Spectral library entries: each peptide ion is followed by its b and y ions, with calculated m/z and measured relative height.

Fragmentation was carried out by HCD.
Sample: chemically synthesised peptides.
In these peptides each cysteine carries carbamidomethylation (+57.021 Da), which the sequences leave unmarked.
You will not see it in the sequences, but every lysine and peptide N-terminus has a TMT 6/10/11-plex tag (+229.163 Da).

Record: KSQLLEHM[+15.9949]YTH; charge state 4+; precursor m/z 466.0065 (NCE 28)
mz=156.0768 int=69 = y1
mz=257.1244 int=9 = y2
mz=294.2177 int=2 = b1(2+)
mz=352.6447 int=21 = y5(2+)
mz=401.7630 int=40 = b3(2+)
mz=420.1878 int=12 = y3
mz=432.2676 int=51 = b7(3+)
mz=458.3050 int=78 = b4(2+)
mz=481.2794 int=31 = b8(3+)
mz=514.8470 int=45 = b5(2+)
mz=535.6339 int=9 = b9(3+)
mz=567.2231 int=14 = y4
mz=569.3164 int=15 = b10(3+)
mz=579.3683 int=100 = b6(2+)
mz=647.8978 int=11 = b7(2+)
mz=704.2820 int=7 = y5
mz=833.3246 int=3 = y6

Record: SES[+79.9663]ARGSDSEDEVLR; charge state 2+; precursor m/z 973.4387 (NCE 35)
mz=175.1190 int=68 = y1
mz=288.2030 int=12 = y2
mz=317.2022 int=10 = b1
mz=387.2714 int=28 = y3
mz=446.2448 int=19 = b2
mz=516.3140 int=100 = y4
mz=631.3409 int=19 = y5
mz=667.3207 int=32 = y12(2+)
mz=847.4156 int=93 = y7
mz=1106.4960 int=17 = y10

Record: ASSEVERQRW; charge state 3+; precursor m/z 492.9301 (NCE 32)
mz=323.1826 int=18 = y4(2+)
mz=437.2381 int=36 = y6(2+)
mz=475.2714 int=27 = b3
mz=489.2568 int=18 = y3
mz=494.7667 int=9 = b7(2+)
mz=558.7960 int=9 = b8(2+)
mz=604.3140 int=100 = b4
mz=703.3824 int=18 = b5
mz=832.4250 int=18 = b6

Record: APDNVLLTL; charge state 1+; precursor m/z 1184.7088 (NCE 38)
mz=233.1496 int=3 = y2
mz=301.2073 int=98 = b1
mz=398.2601 int=5 = b2
mz=513.2870 int=87 = b3
mz=627.3300 int=100 = b4
mz=726.3984 int=68 = b5
mz=839.4824 int=47 = b6
mz=952.5665 int=11 = b7
mz=1053.6141 int=2 = b8

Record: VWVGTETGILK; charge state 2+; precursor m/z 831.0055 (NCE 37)
mz=329.2386 int=100 = b1
mz=376.2757 int=59 = y1
mz=489.3598 int=37 = y2
mz=515.3179 int=66 = b2
mz=602.4438 int=8 = y3
mz=614.3864 int=34 = b3
mz=659.4653 int=20 = y4
mz=671.4078 int=12 = b4
mz=760.5130 int=21 = y5
mz=772.4555 int=7 = b5
mz=889.5556 int=10 = y6
mz=901.4981 int=11 = b6
mz=990.6033 int=8 = y7
mz=1002.5458 int=5 = b7
mz=1047.6248 int=36 = y8
mz=1059.5673 int=10 = b8
mz=1146.6931 int=16 = y9
mz=1172.6512 int=10 = b9
mz=1285.7354 int=5 = b10
mz=1332.7725 int=20 = y10